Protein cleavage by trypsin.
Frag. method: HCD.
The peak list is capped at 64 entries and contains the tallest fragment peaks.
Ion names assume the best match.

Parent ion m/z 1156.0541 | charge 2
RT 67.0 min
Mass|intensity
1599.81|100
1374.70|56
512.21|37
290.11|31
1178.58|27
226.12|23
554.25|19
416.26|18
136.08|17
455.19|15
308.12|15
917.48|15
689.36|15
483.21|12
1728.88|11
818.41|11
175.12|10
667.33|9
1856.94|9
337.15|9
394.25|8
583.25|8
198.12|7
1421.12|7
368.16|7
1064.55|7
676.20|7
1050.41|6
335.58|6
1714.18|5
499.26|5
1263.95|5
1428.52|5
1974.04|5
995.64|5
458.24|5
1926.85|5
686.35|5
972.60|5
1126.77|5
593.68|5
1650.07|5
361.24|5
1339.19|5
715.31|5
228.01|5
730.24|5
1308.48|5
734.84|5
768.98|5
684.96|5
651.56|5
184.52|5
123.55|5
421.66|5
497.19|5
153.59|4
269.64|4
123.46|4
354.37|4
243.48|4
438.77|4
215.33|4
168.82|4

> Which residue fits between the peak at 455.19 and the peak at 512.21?
The gap amounts to 57.02; the matching residue is glycine (G) at residue mass 57.02.

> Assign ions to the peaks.
m/z 175.12: y1
m/z 416.26: y3
m/z 689.36: y6
m/z 818.41: y7
m/z 917.48: y8
m/z 1064.55: y9
m/z 1178.58: y10
m/z 1374.70: y12
m/z 1599.81: y14
m/z 1728.88: y15
m/z 1856.94: y17
m/z 308.12: b2
m/z 455.19: b3
m/z 512.21: b4
m/z 583.25: b5
m/z 290.11: b2-H2O
m/z 198.12: internal PQ-CO
m/z 226.12: internal PQ
m/z 368.16: internal YFG
m/z 458.24: internal PVNF
m/z 686.35: internal PVNFVE
m/z 136.08: imm. Y

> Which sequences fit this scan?
  [Carbamyl]-TYFGAEPQPVNFVEASDQIR, 99%

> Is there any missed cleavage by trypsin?
Missed cleavages: none.

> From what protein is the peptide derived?
Serpin B10 (SERPINB10, P48595), residues 132 to 151.